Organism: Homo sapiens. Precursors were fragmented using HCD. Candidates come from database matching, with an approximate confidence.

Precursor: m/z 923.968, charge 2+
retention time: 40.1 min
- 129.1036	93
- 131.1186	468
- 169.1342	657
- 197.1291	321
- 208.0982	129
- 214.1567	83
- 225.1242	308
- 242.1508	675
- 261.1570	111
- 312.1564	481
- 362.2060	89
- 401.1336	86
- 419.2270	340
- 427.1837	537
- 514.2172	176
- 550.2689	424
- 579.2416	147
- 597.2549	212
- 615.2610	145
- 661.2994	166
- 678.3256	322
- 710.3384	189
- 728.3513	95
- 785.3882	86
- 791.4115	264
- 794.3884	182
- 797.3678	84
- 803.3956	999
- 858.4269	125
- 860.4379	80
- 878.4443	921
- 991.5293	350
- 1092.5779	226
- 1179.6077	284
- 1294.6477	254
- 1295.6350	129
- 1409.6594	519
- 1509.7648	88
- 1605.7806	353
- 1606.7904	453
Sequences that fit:
  LQPVDN[Deamidated]STISLQMGTNK, high, 99%
PTMs: deamidation on N6
Formula: C77H131N21O29S
Share of listed intensity explained: 85%
Protein match: Calponin-3 (CNN3, Q15417)
Residues: 235-251
Taxon: Homo sapiens
Precursor neutral mass: 1845.921 Da
Matched peaks:
- 261.1570: y(2)
- 362.2060: y(3)
- 419.2270: y(4)
- 550.2689: y(5)
- 678.3256: y(6)
- 791.4115: y(7)
- 878.4443: y(8)
- 991.5293: y(9)
- 1092.5779: y(10)
- 1179.6077: y(11)
- 1294.6477: y(12)
- 1409.6594: y(13)
- 1605.7806: y(15)
- 803.3956: y(15)++
- 242.1508: b(2)
- 129.1036: y(1)-H2O
- 661.2994: y(6)-NH3
- 860.4379: y(8)-H2O
- 794.3884: y(15)-H2O++
- 858.4269: y(16)-H2O++
- 225.1242: b(2)-NH3
- 214.1567: a(2)
- 169.1342: PV-CO internal
- 197.1291: PV internal
- 312.1564: PVD internal
- 427.1837: PVDN[Deamidated] internal
- 514.2172: PVDN[Deamidated]S internal
- 615.2610: PVDN[Deamidated]ST internal
- 1606.7904: y(15) M+1